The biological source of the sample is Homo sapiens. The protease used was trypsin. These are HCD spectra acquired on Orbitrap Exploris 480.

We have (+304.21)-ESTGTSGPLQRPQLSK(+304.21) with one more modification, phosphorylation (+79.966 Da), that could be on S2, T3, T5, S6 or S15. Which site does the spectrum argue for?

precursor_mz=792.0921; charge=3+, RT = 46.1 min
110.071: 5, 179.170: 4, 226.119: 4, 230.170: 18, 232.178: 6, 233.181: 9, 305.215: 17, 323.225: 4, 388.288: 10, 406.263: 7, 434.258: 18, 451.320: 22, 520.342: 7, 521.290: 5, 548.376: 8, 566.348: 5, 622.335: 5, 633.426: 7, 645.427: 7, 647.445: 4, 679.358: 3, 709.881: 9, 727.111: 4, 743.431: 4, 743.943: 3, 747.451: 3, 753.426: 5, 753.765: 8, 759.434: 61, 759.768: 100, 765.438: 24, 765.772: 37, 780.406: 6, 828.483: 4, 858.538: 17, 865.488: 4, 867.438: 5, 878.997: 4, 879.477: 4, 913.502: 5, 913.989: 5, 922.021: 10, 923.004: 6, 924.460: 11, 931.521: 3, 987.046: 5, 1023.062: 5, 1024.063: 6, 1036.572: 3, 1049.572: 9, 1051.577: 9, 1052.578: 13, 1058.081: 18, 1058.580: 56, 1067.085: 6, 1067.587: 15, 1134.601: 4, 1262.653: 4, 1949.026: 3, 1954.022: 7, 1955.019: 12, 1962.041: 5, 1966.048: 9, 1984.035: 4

The modified residue is S15: (+304.21)-ESTGTSGPLQRPQLS(+79.97)K(+304.21). Putting the modification on S15 matches b11^2 at 709.881, b6 at 867.438 and b7 at 924.460; putting it on S6 does not. The ions b11^2 at 709.881, b5 at 780.406 and b7 at 924.460 fit S15 and not T5. It is S15, and not T3, that fits b11^2 at 709.881, b5 at 780.406 and b7 at 924.460.

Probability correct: 99%
Ions assigned: y1 at 451.320, b1 at 434.258, b2 at 521.290, b3 at 622.335, b4 at 679.358, b5 at 780.406, b6 at 867.438, b7 at 924.460, b9 at 1134.601, b10 at 1262.653, b11^2 at 709.881, y2-H3PO4 at 520.342, y3-H3PO4 at 633.426, y5-H3PO4 at 858.538, y15-H3PO4^2 at 922.021, a1 at 406.263, prec-H3PO4^3 at 759.434, whole tag at 305.215, prec-H3PO4^3 13C at 759.768